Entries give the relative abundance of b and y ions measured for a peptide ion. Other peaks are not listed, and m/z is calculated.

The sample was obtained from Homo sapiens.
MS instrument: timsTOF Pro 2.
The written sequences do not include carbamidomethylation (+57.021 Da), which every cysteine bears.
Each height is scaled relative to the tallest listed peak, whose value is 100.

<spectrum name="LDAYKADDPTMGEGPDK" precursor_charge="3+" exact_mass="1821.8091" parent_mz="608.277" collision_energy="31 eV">
<mz_array>416.214 463.219 466.213 495.232 523.727 545.756 602.278 680.806 733.319 762.338 777.378 797.856 834.366 855.370 892.405 931.419 989.457 1046.446 1090.505 1161.473 1232.510</mz_array>
<intensity_array>46 55 34 18 6 19 100 96 87 12 20 37 47 27 12 33 43 31 35 24 24</intensity_array>
<annotation>"y(4)+" "b(4)+" "y(9)++" "b(9)++" "y(10)++" "b(10)++" "y(6)+" "y(13)++" "y(7)+" "y(14)++" "b(7)+" "y(15)++" "y(8)+" "y(16)++" "b(8)+" "y(9)+" "b(9)+" "y(10)+" "b(10)+" "y(11)+" "y(12)+"</annotation>
</spectrum>

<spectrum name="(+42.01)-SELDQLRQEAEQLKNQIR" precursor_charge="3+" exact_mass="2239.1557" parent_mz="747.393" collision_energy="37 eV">
<mz_array>259.092 288.203 329.703 372.177 386.245 416.262 442.727 450.275 487.203 514.796 530.305 550.315 571.278 606.796 614.836 615.262 658.399 678.865 728.346 735.347 756.916 771.484 813.458 855.936 877.487 884.447 899.542 912.958 935.000 976.987 991.543 1012.506 1028.585 1033.529 1056.064 1099.622 1141.548 1212.585 1228.664 1341.628 1356.723 1469.687 1582.771</mz_array>
<intensity_array>35 31 39 33 40 64 34 29 39 42 88 33 45 54 64 31 100 28 38 28 63 44 65 34 50 62 64 42 56 31 41 24 31 29 32 28 38 27 29 21 4 9 27</intensity_array>
<annotation>"b(2)+" "y(2)+" "y(5)++" "b(3)+" "y(6)++" "y(3)+" "b(7)++" "y(7)++" "b(4)+" "y(8)++" "y(4)+" "y(9)++" "b(9)++" "b(10)++" "y(10)++" "b(5)+" "y(5)+" "y(11)++" "b(6)+" "b(12)++" "y(12)++" "y(6)+" "y(13)++" "b(14)++" "y(14)++" "b(7)+" "y(7)+" "b(15)++" "y(15)++" "b(16)++" "y(16)++" "b(8)+" "y(8)+" "b(17)++" "y(17)++" "y(9)+" "b(9)+" "b(10)+" "y(10)+" "b(11)+" "y(11)+" "b(12)+" "b(13)+"</annotation>
</spectrum>

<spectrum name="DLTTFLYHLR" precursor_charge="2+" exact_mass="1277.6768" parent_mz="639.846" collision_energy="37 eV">
<mz_array>229.118 425.262 578.282 588.325 701.409 848.478 949.525 991.488 1050.573</mz_array>
<intensity_array>46 39 25 100 38 33 36 27 79</intensity_array>
<annotation>"b(2)+" "y(3)+" "b(5)+" "y(4)+" "y(5)+" "y(6)+" "y(7)+" "b(8)+" "y(8)+"</annotation>
</spectrum>